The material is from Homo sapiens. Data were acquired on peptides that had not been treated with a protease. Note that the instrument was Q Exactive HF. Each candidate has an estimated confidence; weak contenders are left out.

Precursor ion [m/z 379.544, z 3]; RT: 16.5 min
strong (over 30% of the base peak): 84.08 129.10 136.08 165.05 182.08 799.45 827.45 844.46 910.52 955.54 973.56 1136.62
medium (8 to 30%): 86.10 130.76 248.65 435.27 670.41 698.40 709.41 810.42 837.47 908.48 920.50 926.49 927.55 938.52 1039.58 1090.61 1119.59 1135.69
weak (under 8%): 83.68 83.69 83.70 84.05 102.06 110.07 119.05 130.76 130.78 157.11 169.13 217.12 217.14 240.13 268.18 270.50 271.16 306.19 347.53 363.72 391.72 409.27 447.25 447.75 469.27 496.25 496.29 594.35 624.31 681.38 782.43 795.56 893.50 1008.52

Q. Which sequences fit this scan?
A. RRLANSEKY [0.99]

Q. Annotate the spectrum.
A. 182.08 y1 +Y; 157.11 b2++ +RR; 306.19 b5++ +LAN; 698.40 b6 +S; 827.45 b7 +E; 955.54 b8 +K; 409.27 b3-NH3; 594.35 b5-NH3; 681.38 b6-NH3; 810.42 b7-NH3; 938.52 b8-NH3; 469.27 b8-H2O++; 670.41 a6; 799.45 a7; 927.55 a8; 1136.62 prec; 84.05 imm(E-H2O); 84.08 imm(K-NH3); 86.10 imm(L/I); 102.06 imm(E); 136.08 imm(Y)

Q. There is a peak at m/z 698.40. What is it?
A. It is b6 at m/z 698.40: the first 6 residues (RRLANS), charge 1+.